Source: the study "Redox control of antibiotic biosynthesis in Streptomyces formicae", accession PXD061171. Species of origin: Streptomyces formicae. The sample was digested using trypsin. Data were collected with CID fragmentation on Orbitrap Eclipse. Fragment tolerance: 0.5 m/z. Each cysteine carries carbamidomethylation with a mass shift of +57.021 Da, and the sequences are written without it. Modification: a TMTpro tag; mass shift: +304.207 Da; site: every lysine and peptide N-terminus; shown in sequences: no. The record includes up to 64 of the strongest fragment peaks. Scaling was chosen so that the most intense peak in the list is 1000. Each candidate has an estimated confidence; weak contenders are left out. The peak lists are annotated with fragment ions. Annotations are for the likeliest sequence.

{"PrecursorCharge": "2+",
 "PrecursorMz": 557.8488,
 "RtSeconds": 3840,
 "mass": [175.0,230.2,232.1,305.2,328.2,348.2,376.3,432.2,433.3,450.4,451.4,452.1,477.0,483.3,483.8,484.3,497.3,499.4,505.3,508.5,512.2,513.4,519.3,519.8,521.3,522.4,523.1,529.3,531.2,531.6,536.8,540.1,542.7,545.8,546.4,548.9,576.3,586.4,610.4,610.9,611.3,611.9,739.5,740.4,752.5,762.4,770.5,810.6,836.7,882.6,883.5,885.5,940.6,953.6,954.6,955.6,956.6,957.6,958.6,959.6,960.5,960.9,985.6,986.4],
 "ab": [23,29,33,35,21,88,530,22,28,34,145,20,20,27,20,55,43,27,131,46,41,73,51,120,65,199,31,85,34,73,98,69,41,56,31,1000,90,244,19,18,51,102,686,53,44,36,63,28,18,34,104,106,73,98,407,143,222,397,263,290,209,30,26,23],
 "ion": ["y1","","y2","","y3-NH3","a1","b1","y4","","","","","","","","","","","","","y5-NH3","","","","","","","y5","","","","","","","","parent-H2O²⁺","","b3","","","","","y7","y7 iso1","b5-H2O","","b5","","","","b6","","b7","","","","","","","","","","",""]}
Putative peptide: APLPSLGR (prob. 99%)
PTMs: only the fixed ones
Theoretical neutral mass: 1113.6831 Da
Mass error: -0.0 ppm
Cleavages seen: 6 of 7
Protein match: Transcriptional regulator, MerR family (KY5_1112c, A0A291Q2Z2)
Organism: Streptomyces formicae
Residues the ladder does not order: P2-L3